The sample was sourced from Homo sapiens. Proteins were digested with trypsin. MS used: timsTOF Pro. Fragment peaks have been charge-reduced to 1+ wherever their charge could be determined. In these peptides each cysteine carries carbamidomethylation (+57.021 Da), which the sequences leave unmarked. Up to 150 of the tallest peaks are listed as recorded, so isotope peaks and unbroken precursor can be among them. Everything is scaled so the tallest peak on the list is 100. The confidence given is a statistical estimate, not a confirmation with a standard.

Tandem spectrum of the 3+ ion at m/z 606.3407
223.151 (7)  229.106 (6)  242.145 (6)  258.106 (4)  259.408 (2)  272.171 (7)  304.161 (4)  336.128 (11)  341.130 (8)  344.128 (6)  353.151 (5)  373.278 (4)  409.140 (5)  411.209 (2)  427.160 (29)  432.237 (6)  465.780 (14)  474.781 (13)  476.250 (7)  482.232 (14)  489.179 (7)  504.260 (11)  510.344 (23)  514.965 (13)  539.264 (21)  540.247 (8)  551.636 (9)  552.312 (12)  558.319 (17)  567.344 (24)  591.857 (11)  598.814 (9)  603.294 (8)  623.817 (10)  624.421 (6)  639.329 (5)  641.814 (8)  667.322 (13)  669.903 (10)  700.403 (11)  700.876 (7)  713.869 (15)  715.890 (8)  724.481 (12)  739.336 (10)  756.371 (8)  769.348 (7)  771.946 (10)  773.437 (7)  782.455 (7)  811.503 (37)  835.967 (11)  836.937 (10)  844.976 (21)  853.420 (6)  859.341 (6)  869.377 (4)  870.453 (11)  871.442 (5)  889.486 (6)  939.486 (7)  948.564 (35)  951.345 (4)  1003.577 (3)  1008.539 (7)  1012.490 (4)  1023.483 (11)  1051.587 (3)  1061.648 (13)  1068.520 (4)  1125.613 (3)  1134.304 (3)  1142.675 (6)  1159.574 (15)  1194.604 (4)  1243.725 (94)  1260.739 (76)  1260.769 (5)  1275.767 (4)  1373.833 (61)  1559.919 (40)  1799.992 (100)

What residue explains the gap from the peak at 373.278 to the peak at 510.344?
The gap equals 137.066 and corresponds to histidine (H), which has a residue mass of 137.059.

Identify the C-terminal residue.
Lysine, symbol K.

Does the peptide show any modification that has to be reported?
No reportable modification.

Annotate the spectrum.
373.278: y3
510.344: y4
724.481: y6
811.503: y7
948.564: y8
474.781: y8++
1061.648: y9
1260.739: y11
1373.833: y12
1559.919: y13
844.976: y14++
258.106: b2
756.371: b6
1194.604: b10
835.967: b14++
465.780: y8-H2O++
1243.725: y11-NH3
771.946: y13-NH3++
427.160: b3-NH3
539.264: b4-H2O
540.247: b4-NH3
667.322: b5-H2O
739.336: b6-NH3
713.869: b12-H2O++

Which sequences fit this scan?
QEWIQAIHSTIHLLK [99%]

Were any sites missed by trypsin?
The peptide contains none.